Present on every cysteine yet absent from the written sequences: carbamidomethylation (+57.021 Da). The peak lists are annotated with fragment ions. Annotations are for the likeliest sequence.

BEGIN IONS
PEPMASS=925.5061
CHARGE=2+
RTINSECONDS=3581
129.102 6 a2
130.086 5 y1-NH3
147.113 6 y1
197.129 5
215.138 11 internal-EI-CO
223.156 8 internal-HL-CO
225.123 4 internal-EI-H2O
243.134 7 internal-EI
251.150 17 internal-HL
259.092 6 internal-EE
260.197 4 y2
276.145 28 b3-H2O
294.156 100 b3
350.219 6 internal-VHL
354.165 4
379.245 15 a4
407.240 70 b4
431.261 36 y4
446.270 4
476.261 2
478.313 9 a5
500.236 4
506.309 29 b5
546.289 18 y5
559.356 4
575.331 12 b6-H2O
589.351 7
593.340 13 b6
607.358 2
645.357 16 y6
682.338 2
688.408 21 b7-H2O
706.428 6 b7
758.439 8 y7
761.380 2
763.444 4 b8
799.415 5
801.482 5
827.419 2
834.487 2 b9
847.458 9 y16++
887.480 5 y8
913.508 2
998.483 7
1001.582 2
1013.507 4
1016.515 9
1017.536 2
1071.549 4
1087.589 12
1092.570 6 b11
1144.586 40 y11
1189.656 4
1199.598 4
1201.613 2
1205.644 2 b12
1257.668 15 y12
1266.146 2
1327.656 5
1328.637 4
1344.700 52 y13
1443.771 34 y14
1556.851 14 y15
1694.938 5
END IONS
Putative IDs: {"GVHLVSIGAEEIVDGNLK": "near certain"}
PTMs: none | Error: +1.7 ppm | Matched intensity: 84% | Cleavages seen: 15 of 17 | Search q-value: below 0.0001 | Precursor neutral mass: 1848.998 Da

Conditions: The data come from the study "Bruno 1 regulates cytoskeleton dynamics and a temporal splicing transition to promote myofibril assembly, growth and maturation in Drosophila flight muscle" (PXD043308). This sample is of Drosophila melanogaster origin. The sample: material: flight muscle. Proteins were digested with trypsin. Run on Q Exactive HF, fragmented with HCD.